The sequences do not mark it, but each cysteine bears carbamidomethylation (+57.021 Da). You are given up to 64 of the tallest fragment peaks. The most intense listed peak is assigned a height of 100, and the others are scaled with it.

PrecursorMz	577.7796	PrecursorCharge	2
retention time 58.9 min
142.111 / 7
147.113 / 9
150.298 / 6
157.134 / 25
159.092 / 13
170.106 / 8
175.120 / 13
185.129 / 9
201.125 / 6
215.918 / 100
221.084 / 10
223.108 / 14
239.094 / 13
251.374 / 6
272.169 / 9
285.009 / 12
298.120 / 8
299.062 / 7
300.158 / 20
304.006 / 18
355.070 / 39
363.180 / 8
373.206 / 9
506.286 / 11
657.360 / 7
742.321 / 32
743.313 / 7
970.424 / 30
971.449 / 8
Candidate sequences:
1) AIDIYTDMGR (confidence 99%)
Modified residues: none; Formula: C49H79N13O17S; Theoretical neutral mass: 1153.5438 Da; Error: +0.8 ppm; Matched intensity: 30%; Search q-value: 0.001; Neutral mass: 1153.545 Da
Fragment matches:
142.111 / 7 = unknown
147.113 / 9 = unknown
150.298 / 6 = unknown
157.134 / 25 = a2
159.092 / 13 = unknown
170.106 / 8 = unknown
175.120 / 13 = y1
185.129 / 9 = b2
201.125 / 6 = unknown
215.918 / 100 = unknown
221.084 / 10 = unknown
223.108 / 14 = unknown
239.094 / 13 = unknown
251.374 / 6 = unknown
272.169 / 9 = unknown
285.009 / 12 = unknown
298.120 / 8 = unknown
299.062 / 7 = unknown
300.158 / 20 = b3
304.006 / 18 = unknown
355.070 / 39 = unknown
363.180 / 8 = y3
373.206 / 9 = unknown
506.286 / 11 = unknown
657.360 / 7 = unknown
742.321 / 32 = y6
743.313 / 7 = unknown
970.424 / 30 = y8
971.449 / 8 = unknown

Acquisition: Sample species: Danio rerio. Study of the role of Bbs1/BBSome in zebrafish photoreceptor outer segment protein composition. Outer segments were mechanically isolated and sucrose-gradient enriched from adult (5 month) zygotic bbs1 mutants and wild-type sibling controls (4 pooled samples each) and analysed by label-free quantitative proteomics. Conditions of this sample: material: photoreceptor outer segments (retina); genotype: bbs1 knockout; time: adult, 5 months; extract: sucrose gradient enriched outer segments. Protease: trypsin. Fragmentation was carried out by HCD, with Q Exactive HF as the instrument.